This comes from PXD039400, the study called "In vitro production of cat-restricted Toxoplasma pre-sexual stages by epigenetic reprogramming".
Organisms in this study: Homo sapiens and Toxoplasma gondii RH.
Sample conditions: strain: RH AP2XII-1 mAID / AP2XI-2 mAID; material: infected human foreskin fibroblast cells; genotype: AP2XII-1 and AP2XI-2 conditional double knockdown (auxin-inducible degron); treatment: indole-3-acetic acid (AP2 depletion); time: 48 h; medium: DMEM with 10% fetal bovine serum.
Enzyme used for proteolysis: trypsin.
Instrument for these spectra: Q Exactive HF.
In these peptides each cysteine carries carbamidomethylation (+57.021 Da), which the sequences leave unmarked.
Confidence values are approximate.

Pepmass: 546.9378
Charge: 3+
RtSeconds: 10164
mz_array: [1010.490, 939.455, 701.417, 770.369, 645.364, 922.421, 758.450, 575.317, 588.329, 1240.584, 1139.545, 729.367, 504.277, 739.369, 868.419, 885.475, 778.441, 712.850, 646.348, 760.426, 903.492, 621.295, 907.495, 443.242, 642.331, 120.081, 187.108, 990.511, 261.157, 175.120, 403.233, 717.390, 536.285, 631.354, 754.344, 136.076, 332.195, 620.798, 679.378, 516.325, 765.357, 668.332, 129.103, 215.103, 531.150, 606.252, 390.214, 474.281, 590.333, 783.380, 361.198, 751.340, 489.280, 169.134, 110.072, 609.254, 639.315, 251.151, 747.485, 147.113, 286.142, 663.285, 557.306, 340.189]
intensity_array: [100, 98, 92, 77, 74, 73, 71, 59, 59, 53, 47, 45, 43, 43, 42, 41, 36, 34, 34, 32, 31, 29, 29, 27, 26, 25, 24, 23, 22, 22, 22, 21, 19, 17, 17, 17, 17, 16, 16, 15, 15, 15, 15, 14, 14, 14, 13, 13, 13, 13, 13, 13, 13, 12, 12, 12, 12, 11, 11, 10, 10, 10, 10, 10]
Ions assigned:
y1	147.113
y3	261.157
y4	332.195
y5	403.233
y6	504.277
y7	575.317
y8	646.348
y9	717.390
y10	868.419
y11	939.455
y12	1010.490
y13	1139.545
y14	1240.584
y14 2+	620.798
y16 2+	712.850
y17 2+	770.369
b2	215.103
b3	286.142
b9	922.421
y1-H2O	129.103
y7-H2O	557.306
y15-H2O 2+	668.332
a2	187.108
Proposed peptide: VDALTEAAEAAATAAGGK with a sodium ion in place of a proton (+21.982 Da); the site is not settled
Confidence in the match: probable, 90%
From protein: Nucleolar protein NOP5, putative (BN1205_043760, B9QF67); Location: 376-393; Observed mass: 1637.792 Da